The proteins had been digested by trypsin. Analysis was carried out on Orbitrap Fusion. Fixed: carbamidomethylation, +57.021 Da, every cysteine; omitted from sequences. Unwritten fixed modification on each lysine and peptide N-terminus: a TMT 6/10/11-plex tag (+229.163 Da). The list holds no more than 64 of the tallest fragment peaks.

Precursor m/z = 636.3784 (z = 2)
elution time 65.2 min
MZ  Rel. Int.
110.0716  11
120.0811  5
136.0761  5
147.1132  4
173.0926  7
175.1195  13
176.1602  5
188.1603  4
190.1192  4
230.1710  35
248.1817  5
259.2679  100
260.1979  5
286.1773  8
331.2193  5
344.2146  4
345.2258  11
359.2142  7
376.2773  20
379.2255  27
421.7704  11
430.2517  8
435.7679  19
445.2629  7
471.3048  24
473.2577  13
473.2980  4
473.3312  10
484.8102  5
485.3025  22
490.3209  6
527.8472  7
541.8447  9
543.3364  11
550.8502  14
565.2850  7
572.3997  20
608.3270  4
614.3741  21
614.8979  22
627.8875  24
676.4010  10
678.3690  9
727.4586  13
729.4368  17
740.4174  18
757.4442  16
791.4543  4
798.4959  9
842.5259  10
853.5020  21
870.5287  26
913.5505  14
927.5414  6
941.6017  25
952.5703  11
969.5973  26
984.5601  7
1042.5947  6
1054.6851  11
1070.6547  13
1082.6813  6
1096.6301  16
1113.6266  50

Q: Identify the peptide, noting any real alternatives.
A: EALAIAEGIR (prob. 99%)

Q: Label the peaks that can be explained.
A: 175.12 is y(1) | 345.23 is y(3) | 913.55 is y(9) | 359.21 is b(1) | 430.25 is b(2) | 543.34 is b(3) | 614.37 is b(4) | 727.46 is b(5) | 798.50 is b(6) | 927.54 is b(7) | 984.56 is b(8) | 331.22 is a(1) | 230.17 is cleaved tag

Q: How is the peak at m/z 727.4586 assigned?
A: At m/z 727.4586: b(5), corresponding to the first 5 residues (EALAI), charge 1+.

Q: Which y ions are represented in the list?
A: y1, y3 and y9.

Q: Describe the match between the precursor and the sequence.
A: m/z calculated: 636.3797. Resulting error: -2.0 ppm.